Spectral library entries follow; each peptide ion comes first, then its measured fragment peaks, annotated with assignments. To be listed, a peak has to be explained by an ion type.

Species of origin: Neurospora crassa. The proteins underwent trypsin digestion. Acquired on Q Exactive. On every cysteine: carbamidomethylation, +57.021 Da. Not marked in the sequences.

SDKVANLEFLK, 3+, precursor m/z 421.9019
102.055 7 immonium E
120.081 100 immonium F
129.102 59 y1-H2O
130.086 19 y1-NH3
147.113 30 y1
249.123 6 int. EF-CO
260.197 11 y2
277.118 5 int. EF
389.254 5 y3-H2O
407.267 9 y3
412.217 6 b4-H2O
430.228 6 b4
501.264 5 b5
518.299 6 y4-H2O
536.308 7 y4
P(correct): 0.99

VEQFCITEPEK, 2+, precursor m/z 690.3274
101.071 35 immonium Q
102.055 12 immonium E
120.081 30 immonium F
129.102 30 y1-H2O
130.086 12 y1-NH3
133.043 17 immonium C(cam)
147.113 23 y1
199.108 9 int. EP-CO
201.123 54 a2
227.102 22 int. EP
229.118 32 b2
258.145 7 y2-H2O
276.158 8 y2
308.106 10 int. FC
355.198 7 y3-H2O
357.179 17 b3
373.208 100 y3
484.240 20 y4-H2O
567.268 8 y9-H2O++
603.298 26 y5
716.384 16 y6
876.414 22 y7
1023.479 17 y8
P(correct): 0.99